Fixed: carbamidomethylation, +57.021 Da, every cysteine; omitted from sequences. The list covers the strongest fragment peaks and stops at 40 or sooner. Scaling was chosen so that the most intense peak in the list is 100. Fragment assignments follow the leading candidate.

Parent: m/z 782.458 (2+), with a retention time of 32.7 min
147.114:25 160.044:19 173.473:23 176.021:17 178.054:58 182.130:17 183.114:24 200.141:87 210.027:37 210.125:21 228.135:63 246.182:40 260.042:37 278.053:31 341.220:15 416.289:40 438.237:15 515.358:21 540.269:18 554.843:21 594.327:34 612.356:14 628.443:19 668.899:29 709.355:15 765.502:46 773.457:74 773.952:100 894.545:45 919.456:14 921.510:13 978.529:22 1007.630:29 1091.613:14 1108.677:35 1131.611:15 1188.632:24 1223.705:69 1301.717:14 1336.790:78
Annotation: y1 (147.114); y2 (246.182); y4 (416.289); y5 (515.358); y6 (628.443); y7 (765.502); y8 (894.545); y9 (1007.630); y10 (1108.677); y10^2 (554.843); y11 (1223.705); y11^2 (612.356); y12 (1336.790); y12^2 (668.899); b2 (228.135); b3 (341.220); b2-H2O (210.125); b4-H2O (438.237); b5-NH3 (540.269); b8-NH3 (919.456); b10-NH3 (1131.611); b11-NH3 (1188.632); b11-H2O^2 (594.327); b12-NH3 (1301.717); a2 (200.141); precursor-H2O^2 (773.457); precursor-NH3^2 (773.952)
Peptide candidates:
1) QVIDTLEHLVGIVK, 99%
Modifications: none
Calculated monoisotopic mass: 1562.9032 Da
Share of listed intensity explained: 75%
Bonds covered: 11 of 13
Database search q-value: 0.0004
Protein match: Orotidine 5'-phosphate decarboxylase (pyrF, Q1Q1G1)
Position in protein: 66-79
Order not fixed by the main ion series: Q1-V2, G11-I12

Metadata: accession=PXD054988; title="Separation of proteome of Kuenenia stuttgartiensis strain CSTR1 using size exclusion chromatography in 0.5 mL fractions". Species sampled: Candidatus Kuenenia stuttgartensis. Experimental condition: run type: fraction series; strain: CSTR1; material: cell extract; extract: size exclusion fraction F18 (0.5 mL); fraction: F18. Protein digestion was performed with trypsin. Instrument used: Orbitrap Fusion. Fragmentation used: HCD.